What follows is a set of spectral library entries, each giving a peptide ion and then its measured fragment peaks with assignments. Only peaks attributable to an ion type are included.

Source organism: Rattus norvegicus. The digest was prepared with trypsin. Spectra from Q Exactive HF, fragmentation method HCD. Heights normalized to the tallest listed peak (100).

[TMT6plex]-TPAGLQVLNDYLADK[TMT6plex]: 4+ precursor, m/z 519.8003
101.07 | 7 = Q immonium
136.08 | 43 = Y immonium
230.17 | 23 = cleaved tag
281.67 | 2 = y3²⁺
331.22 | 8 = b1
343.16 | 9 = internal LND
376.28 | 100 = y1
393.14 | 5 = internal NDY
491.30 | 40 = y2
499.31 | 8 = b3
556.33 | 51 = b4
562.34 | 62 = y3
641.42 | 4 = a5
669.41 | 20 = b5
675.43 | 14 = y4
797.48 | 24 = b6
896.53 | 10 = b7
953.52 | 3 = y6
1009.62 | 3 = b8
Probability correct: 99%

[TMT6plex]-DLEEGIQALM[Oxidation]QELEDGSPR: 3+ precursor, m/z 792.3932
101.07 | 15 = Q immonium
102.06 | 3 = E immonium
143.12 | 3 = internal GI-CO
171.11 | 2 = internal GI
175.12 | 6 = y1
200.10 | 6 = y4-NH3²⁺
230.17 | 5 = cleaved tag
242.15 | 3 = internal IQ
255.15 | 6 = y2-NH3
258.11 | 5 = internal QE
261.13 | 3 = internal LM[Oxidation]
272.17 | 21 = y2
276.10 | 11 = internal M[Oxidation]Q
299.17 | 2 = internal GIQ
313.19 | 2 = internal IQA
332.16 | 3 = internal ALM[Oxidation]
345.20 | 3 = b1
359.20 | 11 = y3
387.20 | 10 = y7²⁺
389.19 | 3 = internal LM[Oxidation]Q
398.21 | 2 = y4-H2O
405.14 | 8 = internal M[Oxidation]QE
416.23 | 43 = y4
458.28 | 4 = b2
460.22 | 3 = internal QALM[Oxidation]
513.24 | 4 = y5-H2O
514.23 | 3 = y5-NH3
518.23 | 3 = internal LM[Oxidation]QE
531.25 | 37 = y5
587.32 | 14 = b3
589.26 | 3 = y10²⁺
642.29 | 3 = y6-H2O
660.30 | 25 = y6
716.37 | 14 = b4
755.38 | 6 = b5-H2O
769.90 | 4 = y14-CH4SO²⁺
773.39 | 100 = b5
801.90 | 4 = y14²⁺
858.48 | 9 = a6
868.46 | 4 = b6-H2O
884.41 | 4 = y8-H2O
886.47 | 44 = b6
902.42 | 20 = y8
986.54 | 3 = a7
1012.47 | 5 = y9-H2O
1013.46 | 12 = y9-NH3
1014.53 | 29 = b7
1030.48 | 22 = y9
1085.57 | 31 = b8
1113.52 | 15 = y10-CH4SO
1177.52 | 16 = y10
1198.66 | 16 = b9
1226.60 | 5 = y11-CH4SO
1290.60 | 5 = y11
1297.64 | 4 = y12-CH4SO
1345.68 | 5 = b10
1361.64 | 5 = y12
Probability correct: 99%

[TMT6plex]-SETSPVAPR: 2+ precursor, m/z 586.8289
112.09 | 15 = R-NH3 immonium
158.09 | 18 = y1-NH3
175.12 | 61 = y1
230.17 | 100 = cleaved tag
255.15 | 58 = y2-NH3
272.17 | 19 = y2
317.21 | 11 = b1
326.18 | 17 = y3-NH3
355.70 | 11 = y7-NH3²⁺
446.25 | 13 = b2
529.29 | 9 = b3-H2O
539.33 | 10 = y5
547.30 | 11 = b3
616.32 | 10 = b4-H2O
634.33 | 25 = b4
727.41 | 22 = y7
830.45 | 24 = b6
856.46 | 13 = y8
901.48 | 41 = b7
Probability correct: 99%